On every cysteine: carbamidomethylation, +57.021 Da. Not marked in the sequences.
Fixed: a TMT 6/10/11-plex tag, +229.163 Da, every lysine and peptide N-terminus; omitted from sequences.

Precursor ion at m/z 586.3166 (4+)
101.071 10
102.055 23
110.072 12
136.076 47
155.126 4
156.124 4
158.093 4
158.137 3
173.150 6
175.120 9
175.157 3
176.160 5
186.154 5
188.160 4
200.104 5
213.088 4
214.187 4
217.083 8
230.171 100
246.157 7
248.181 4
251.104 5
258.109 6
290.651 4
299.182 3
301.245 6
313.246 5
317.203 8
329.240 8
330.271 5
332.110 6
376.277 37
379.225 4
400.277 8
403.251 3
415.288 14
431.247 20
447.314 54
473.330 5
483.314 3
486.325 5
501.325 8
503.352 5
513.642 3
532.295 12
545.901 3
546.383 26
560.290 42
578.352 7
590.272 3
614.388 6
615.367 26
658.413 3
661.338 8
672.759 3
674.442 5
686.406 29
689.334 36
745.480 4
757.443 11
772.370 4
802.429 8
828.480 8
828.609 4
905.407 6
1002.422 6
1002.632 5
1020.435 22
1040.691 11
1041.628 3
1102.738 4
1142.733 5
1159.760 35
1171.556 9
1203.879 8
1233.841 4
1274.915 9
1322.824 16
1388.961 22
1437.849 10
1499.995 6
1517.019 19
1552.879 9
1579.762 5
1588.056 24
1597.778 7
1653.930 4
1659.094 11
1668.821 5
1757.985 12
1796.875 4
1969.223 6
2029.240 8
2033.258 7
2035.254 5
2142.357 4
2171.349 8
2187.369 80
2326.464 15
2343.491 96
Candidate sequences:
#1 SNEETDDYGKAQVAK (prob. 0.99)
Modifications: only the fixed ones
Error: +0.1 ppm
Explained intensity: 48%
Backbone bonds with an ion: 14 of 14
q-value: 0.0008
Protein match: Cyclin-dependent kinase 12 (CDK12, Q9NYV4)
Position in protein: 154-168
Taxon: Homo sapiens
Measured neutral mass: 2341.237 Da
Peak labels:
- cleaved tag, 230.17
- y(2), 447.31
- imm(Y), 136.08
- b(3), 560.29
- y(1), 376.28
- b(4), 689.33
- y(7), 1159.76
- y(3), 546.38
- imm(E), 102.06
- b(7), 1020.44
- b(2), 431.25
- y(8), 1322.82
- a(3), 532.30
- imm(Q), 101.07
- y(9), 1437.85
- y(10), 1552.88
- a(4), 661.34
- b(1), 317.20
- b(10), 1597.78
- internal YGK, 578.35
- b(6), 905.41
- internal TDD, 332.11
- b(7)-H2O, 1002.42
- internal GKAQ, 614.39
- y(4), 674.44
- internal GKA, 486.33
- y(7)-NH3, 1142.73
- b(11), 1668.82
- b(10)-H2O, 1579.76
- y(6), 1102.74
- y(5), 745.48
- b(5)-H2O, 772.37
- y(11), 1653.93
- b(12), 1796.88
- a(2), 403.25

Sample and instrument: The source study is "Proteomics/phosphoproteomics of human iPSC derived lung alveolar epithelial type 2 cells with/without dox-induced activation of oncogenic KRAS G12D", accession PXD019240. Organism: Homo sapiens. The sample: strain: iPSC line with NKX2-1 GFP and SFTPC tdTomato reporters; material: iPSC-derived alveolar epithelial type 2 cells; genotype: doxycycline-inducible KRAS G12D in AAVS1; extract: whole proteome; tmt mix: doxycycline vs vehicle. The enzyme used for digestion was trypsin. The peptides were measured on Q Exactive HF-X. Processing: isotope clusters collapsed and converted to charge 1; other peaks left as measured.